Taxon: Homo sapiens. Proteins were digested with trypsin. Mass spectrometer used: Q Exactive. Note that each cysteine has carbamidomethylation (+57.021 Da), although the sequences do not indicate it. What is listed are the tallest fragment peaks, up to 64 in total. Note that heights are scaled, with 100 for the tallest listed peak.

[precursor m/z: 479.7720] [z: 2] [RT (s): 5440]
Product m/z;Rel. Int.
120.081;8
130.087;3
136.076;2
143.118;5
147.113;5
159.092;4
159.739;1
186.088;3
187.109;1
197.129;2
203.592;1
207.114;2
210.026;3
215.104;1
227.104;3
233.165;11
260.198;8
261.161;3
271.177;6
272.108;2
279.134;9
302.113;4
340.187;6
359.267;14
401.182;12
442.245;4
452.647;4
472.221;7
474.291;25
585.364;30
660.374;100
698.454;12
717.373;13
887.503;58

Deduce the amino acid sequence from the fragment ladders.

Taking the precursor at m/z 479.7720 with its charge of 2+, we get a neutral mass of 957.529 Da.

y series, read from the C-terminus, beginning at water plus a proton (19.018):
y1 147.113: +128.095 = K
y2 260.198: +113.085 = L/I
y3 359.267: +99.069 = V
y4 474.291: +115.024 = D
y5 660.374: +186.083 = W
y ion 887.503: +227.129 = a gap that may be A + R, or L/I + N, or Q + V (this step gives no order)
MH+ minus the last y ion: 71.03 = A

Result: A[gap 227.129]WDVLK, incomplete where a mass is shown. Each L may be isoleucine.

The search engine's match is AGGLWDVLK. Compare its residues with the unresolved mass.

227.129 Da is GGL, whose residues add up to 227.127.
Whole peptide: calculated 957.528 Da, measured 957.529.

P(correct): 0.99
Marked peaks:
- 130.087: y1-NH3
- 147.113: y1
- 159.092: imm(W)
- 186.088: b3
- 187.109: DV-CO internal
- 215.104: DV internal
- 260.198: y2
- 302.113: WD internal
- 359.267: y3
- 401.182: WDV internal
- 472.221: GLWD internal
- 474.291: y4
- 660.374: y5
- 887.503: y8